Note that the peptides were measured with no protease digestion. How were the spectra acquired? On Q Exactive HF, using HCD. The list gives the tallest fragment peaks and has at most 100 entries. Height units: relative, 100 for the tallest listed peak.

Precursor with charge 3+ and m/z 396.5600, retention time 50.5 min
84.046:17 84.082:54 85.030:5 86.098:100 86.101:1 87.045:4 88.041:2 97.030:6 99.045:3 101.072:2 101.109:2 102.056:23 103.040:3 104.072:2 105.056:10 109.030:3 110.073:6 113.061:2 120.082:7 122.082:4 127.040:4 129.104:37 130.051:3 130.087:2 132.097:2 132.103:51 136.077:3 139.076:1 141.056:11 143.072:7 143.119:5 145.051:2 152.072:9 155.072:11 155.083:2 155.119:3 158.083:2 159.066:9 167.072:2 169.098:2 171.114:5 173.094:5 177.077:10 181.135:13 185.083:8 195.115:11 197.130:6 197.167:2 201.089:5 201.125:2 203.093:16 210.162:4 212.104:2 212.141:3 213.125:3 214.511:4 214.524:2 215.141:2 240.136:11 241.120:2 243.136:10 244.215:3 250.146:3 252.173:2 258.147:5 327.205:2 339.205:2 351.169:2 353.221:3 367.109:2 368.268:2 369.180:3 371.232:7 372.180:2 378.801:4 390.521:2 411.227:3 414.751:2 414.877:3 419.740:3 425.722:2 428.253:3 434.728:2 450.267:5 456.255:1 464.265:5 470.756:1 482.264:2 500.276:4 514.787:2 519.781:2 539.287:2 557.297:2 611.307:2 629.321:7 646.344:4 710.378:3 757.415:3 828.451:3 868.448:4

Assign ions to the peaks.
132.103	y1 +L
258.147	b2 +KE
371.232	b3 +L
500.276	b4 +E
629.321	b5 +E
757.415	b6 +K
464.265	b8²⁺ +VA
243.136	y2-H2O
240.136	b2-H2O
241.120	b2-NH3
353.221	b3-H2O
482.264	b4-H2O
611.307	b5-H2O
419.740	b7-H2O²⁺
519.781	b9-H2O²⁺
101.109	a1
372.180	internal ELE
428.253	internal EKVA
84.046	Imm-E-H2O
84.082	Imm-K-NH3
86.098	Imm-L/I
102.056	Imm-E

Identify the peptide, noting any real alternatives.
KELEEKVAEL
Chance of being right: 0.99

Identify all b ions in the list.
b2, b3, b4, b5, b6 and b8.